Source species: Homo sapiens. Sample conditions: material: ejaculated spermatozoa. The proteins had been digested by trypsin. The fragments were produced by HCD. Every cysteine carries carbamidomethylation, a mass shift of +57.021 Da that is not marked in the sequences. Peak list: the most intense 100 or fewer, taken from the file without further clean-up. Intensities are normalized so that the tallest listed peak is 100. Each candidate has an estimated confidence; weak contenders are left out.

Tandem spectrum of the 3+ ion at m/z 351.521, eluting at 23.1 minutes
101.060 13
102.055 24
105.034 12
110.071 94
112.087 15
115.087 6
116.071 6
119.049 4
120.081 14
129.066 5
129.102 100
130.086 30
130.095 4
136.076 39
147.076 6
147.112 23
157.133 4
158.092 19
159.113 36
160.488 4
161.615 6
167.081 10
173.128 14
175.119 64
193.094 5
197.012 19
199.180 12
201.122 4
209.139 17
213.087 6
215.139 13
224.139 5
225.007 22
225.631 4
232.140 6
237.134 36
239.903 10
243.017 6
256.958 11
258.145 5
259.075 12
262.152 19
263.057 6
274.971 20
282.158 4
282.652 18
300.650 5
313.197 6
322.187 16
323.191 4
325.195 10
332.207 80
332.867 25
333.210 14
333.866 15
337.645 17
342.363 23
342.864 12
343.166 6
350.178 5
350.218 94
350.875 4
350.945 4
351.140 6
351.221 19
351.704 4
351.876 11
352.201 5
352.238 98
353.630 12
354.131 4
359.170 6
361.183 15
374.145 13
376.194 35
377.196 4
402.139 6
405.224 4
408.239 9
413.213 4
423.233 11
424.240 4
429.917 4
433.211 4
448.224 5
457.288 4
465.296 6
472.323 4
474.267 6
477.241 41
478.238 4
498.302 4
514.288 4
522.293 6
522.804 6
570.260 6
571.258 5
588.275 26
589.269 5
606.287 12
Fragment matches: y1 at 175.119, y2 at 262.152, y3 at 376.194, y4 at 477.241, y5 at 606.287, b2 at 237.134, b4++ at 224.139, y1-NH3 at 158.092, y3-NH3 at 359.170, y5-H2O at 588.275, y6-H2O++ at 343.166, b3-H2O at 332.207, a2 at 209.139, imm(E) at 102.055, imm(H) at 110.071, imm(R-NH3) at 112.087, b3-H2O isotope at 333.210, y3 isotope at 377.196
Assignment: HVIPETNSR 99%
Modified residues: none | Calculated mass: 1051.5411 Da | Backbone bonds with an ion: 6 of 8 | Source protein: Membrane metallo-endopeptidase-like 1 (MMEL1, Q495T6) | Organism: Homo sapiens | Observed mass: 1051.541 Da | Stretches of unproven order: H1-V2, I3-P4